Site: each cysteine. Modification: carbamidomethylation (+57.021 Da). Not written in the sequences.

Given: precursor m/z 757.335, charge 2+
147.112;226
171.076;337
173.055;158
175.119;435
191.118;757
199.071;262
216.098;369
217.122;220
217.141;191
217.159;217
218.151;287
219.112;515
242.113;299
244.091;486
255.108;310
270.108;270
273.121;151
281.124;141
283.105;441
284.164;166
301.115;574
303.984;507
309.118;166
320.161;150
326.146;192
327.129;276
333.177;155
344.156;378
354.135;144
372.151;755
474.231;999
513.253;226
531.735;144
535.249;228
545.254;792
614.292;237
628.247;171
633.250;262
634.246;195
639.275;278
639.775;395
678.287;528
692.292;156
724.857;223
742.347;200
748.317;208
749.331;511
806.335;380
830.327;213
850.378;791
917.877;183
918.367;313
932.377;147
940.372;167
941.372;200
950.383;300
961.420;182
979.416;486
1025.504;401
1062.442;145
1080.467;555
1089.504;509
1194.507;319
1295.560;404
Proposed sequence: AFTNTETGTEEDAK
Match probability: 0.99
Other possibilities: none close
PTMs: none
Cleavages seen: 9 of 13
Source protein: SAMD9 protein (SAMD9, A7E380)
Residues: 193-206
Species: Bos taurus
Precursor neutral mass: 1512.655 Da
Residues whose order the peaks leave open: A1-F2, G8-E11
Peak identities: y1 +K at 147.11 | y2 +A at 218.15 | y3 +D at 333.18 | y7 at 749.33 | y8 +T at 850.38 | y9 +E at 979.42 | y10 +T at 1080.47 | y11 +N at 1194.51 | y12 +T at 1295.56 | b2 +AF at 219.11 | b3 +T at 320.16 | b5 +NT at 535.25 | y9-18 at 961.42 | y10-18^2 at 531.74 | y12-18^2 at 639.28 | y12-17^2 at 639.78 | a2 at 191.12

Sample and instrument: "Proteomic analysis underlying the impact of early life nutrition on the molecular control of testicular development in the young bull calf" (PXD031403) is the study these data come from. The sample analysed here came from Bos taurus. Experimental condition: material: testes parenchyma. Protein cleavage by trypsin. How were the spectra acquired? On Q Exactive, using HCD.